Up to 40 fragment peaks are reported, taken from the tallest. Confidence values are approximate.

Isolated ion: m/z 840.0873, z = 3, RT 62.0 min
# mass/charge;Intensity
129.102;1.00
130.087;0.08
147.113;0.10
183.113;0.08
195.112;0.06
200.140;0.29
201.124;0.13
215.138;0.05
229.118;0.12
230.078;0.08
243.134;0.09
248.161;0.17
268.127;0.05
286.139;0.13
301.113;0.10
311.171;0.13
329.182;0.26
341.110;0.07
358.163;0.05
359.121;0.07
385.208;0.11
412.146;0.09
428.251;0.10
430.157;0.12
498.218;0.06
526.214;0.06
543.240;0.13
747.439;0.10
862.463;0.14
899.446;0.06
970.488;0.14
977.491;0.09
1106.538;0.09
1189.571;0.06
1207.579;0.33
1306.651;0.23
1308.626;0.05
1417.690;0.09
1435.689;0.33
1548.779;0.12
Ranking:
* AKEVLEDNAIEVTEDDRETLTK - 99%
Modified residues: none
Elemental formula: C105H176N28O43
Calculated mass: 2517.2446 Da
Mass error: -1.8 ppm
Share of listed intensity explained: 87%
Protein's organism: Haloferax volcanii
Observed mass: 2517.240 Da
Order taken from the database: A1-K2, L5-N8, R17-L20
Matched peaks: 129.102 y(1)-H2O | 1207.579 y(10) | 1435.689 y(12) | 200.140 b(2) | 329.182 b(3) | 1306.651 y(11) | 248.161 y(2) | 862.463 y(7) | 970.488 b(9) | 201.124 internal VT | 311.171 b(3)-H2O | 430.157 internal EDNA | 229.118 internal EV | 1548.779 y(13) | 301.113 internal DNA | 747.439 y(6) | 428.251 b(4) | 147.113 y(1) | 243.134 internal LE | 1106.538 y(9) | 977.491 y(8) | 1417.690 y(12)-H2O | 183.113 b(2)-NH3 | 130.087 y(1)-NH3 | 230.078 internal DN | 359.121 internal EDN | 341.110 internal EDN-H2O | 1189.571 y(10)-H2O | 899.446 b(8) | 358.163 internal LED | 215.138 internal TL

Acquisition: Derived from Haloferax volcanii. Experimental condition: material: cytoplasmic extract, nickel affinity eluate; extract: His6-tag co-affinity isolation, tryptic digest. The peptides come from proteins digested with trypsin. Mass spectrometer: LTQ Orbitrap Velos. Fragmentation method: HCD.